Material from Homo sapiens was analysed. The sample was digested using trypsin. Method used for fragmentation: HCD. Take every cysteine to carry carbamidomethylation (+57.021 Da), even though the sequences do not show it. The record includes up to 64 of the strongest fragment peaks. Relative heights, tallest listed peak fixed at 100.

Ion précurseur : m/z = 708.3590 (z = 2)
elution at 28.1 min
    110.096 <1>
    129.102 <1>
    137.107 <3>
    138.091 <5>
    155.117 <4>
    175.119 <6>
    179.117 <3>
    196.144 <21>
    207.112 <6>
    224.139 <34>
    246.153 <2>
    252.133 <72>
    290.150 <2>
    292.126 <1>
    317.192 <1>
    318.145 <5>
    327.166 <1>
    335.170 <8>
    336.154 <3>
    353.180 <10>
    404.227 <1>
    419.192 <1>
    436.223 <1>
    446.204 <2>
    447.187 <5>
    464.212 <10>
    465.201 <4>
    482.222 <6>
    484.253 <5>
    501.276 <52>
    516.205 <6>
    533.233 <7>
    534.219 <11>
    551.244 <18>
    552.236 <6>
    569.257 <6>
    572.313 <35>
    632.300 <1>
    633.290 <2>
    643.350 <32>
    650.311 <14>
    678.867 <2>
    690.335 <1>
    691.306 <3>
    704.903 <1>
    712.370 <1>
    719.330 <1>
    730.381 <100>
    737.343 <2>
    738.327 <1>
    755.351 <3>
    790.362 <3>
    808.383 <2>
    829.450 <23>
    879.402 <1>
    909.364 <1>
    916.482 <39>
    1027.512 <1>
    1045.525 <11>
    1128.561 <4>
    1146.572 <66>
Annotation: 175.119 [y1]; 246.153 [y2]; 317.192 [y3]; 404.227 [y4]; 501.276 [y5]; 572.313 [y6]; 643.350 [y7]; 730.381 [y8]; 829.450 [y9]; 916.482 [y10]; 1045.525 [y11]; 1146.572 [y12]; 484.253 [y5-NH3]; 712.370 [y8-H2O]; 1027.512 [y11-H2O]; 1128.561 [y12-H2O]; 252.133 [b2-H2O]; 353.180 [b3-H2O]; 482.222 [b4-H2O]; 569.257 [b5-H2O]; 755.351 [b7-H2O]; 327.166 [int. SAAP]
Leading candidate: [Acetyl]-LNTESVSAAPSAAR [0.99]
Monoisotopic mass: 1414.7052 Da; Matched intensity: 70%; Bonds covered: 12 of 13; From protein: CST complex subunit STN1 (STN1, Q9H668); Neutral mass: 1414.703 Da